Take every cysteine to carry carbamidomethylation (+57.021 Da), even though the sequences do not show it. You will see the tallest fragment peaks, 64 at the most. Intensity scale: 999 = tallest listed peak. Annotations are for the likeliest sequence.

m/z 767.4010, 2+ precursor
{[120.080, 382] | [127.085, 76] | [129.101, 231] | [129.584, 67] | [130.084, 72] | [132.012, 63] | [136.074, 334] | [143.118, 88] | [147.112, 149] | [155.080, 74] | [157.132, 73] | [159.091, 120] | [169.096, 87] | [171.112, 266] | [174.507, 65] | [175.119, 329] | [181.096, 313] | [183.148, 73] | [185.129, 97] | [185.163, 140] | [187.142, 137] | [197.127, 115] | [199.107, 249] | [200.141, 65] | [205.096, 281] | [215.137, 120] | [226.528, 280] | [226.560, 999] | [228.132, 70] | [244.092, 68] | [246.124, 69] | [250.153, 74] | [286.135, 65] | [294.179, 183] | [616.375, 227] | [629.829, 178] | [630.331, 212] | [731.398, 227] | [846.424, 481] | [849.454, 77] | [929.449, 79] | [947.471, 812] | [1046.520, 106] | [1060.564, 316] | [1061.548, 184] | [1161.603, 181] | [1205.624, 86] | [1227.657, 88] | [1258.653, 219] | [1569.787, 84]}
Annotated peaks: 175.119 y1; 616.375 y6; 731.398 y7; 846.424 y8; 947.471 y9; 1060.564 y10; 1161.603 y11; 1258.653 y12; 629.829 y12++; 205.096 b2; 120.080 immonium F; 630.331 y12++ 13C
Putative peptide: FGAPTITN(+0.98)DGVTIAR
Estimated confidence: confident, 99%
PTMs: deamidation on N8; Molecular formula: C67H108N18O23; Calculated monoisotopic mass: 1532.7835 Da; Error: +2.6 ppm; Matched intensity: 41%; Cleavages seen: 9 of 14; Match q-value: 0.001; Neutral mass: 1532.787 Da; Residues the ladder does not order: F1-G2, G10-A14

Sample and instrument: The sample: material: tomb wall material. Proteolysis was carried out with trypsin. Data were collected on Orbitrap Exploris 480.